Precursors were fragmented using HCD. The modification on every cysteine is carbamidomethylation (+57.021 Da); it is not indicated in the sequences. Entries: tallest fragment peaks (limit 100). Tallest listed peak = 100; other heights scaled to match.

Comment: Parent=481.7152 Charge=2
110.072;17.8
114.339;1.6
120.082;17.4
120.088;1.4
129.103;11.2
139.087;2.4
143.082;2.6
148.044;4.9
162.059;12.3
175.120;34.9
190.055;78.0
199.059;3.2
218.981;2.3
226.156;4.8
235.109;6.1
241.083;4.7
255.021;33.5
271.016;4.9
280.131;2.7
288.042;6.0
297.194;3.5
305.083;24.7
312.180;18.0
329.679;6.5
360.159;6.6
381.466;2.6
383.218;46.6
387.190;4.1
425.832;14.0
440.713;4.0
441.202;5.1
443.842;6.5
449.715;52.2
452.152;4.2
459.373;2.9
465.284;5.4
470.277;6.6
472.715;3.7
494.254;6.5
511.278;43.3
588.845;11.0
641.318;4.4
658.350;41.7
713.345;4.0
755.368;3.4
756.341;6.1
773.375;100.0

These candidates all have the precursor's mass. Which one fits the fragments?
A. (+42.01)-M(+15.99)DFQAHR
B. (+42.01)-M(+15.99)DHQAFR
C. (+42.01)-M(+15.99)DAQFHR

(A)
How many b and y ions match? 11 for A, 7 for B and 8 for C.

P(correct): 99%
Peak labels:
110.072	H immonium
120.082	F immonium
162.059	a1
175.120	y1
190.055	b1
241.083	b2-CH4SO
305.083	b2
312.180	y2
329.679	y5++
383.218	y3
387.190	y6++
449.715	parent-CH4SO++
452.152	b3
494.254	y4-NH3
511.278	y4
641.318	y5-NH3
658.350	y5
755.368	y6-H2O
756.341	y6-NH3
773.375	y6